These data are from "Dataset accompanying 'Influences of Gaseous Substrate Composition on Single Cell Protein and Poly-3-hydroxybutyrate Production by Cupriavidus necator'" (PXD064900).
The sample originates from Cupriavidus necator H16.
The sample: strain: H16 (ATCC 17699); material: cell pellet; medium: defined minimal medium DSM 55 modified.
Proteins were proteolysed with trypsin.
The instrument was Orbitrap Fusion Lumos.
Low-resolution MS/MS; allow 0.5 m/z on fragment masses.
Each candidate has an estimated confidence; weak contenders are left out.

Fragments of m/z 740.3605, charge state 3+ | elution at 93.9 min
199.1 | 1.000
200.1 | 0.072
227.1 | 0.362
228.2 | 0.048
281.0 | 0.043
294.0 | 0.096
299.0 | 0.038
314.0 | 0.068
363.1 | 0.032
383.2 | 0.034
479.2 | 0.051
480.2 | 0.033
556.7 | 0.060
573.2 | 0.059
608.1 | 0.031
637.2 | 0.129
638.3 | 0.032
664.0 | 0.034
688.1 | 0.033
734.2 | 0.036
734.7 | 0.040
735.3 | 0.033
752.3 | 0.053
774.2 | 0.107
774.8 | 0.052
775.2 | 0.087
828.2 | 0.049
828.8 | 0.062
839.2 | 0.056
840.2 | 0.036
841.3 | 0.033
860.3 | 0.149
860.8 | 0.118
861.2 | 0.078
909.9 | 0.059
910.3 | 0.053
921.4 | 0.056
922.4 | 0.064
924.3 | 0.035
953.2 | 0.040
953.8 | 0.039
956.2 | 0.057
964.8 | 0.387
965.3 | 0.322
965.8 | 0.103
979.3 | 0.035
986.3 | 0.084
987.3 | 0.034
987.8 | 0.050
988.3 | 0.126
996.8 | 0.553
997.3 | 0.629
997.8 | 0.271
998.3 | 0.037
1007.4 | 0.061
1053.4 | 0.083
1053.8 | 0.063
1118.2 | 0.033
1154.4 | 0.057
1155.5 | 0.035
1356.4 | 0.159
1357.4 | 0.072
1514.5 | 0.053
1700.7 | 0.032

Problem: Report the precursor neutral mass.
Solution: With 1.00728 as the proton mass, (m/z − 1.00728) × 3 = 2218.060 Da.

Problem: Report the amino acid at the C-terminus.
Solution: Lysine [K].

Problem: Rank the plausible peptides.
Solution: IISSVGDERYLFSDGTGQM[Oxidation]K
Confidence: 0.99

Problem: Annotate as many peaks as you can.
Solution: y2 (294.0), y6 (637.2), y7 (752.3), y8 (839.2), y9 (986.3), y13^2 (774.2), y15^2 (860.3), y16^2 (909.9), y18^2 (997.3), y19^2 (1053.4), b2 (227.1), b3 (314.0), b4-H2O (383.2), a2 (199.1), y18-NH3^2 or y18-H2O^2 (988.3), y6 iso1 (638.3), y8 iso1 (840.2), y9 iso1 (987.3)

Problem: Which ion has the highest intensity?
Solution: The identity of the m/z 199.1 peak is a2: the first 2 residues (II), charge 1+, minus CO.

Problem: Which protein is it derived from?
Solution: NirD/YgiW/YdeI family stress tolerance protein (H16_B0194, Q0K4S9), residues 55 to 74.

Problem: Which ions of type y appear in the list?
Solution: y2, y6, y7, y8, y9, y13, y15, y16, y18 and y19.

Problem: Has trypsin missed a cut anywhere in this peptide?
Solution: The sequence shows 1: after R9.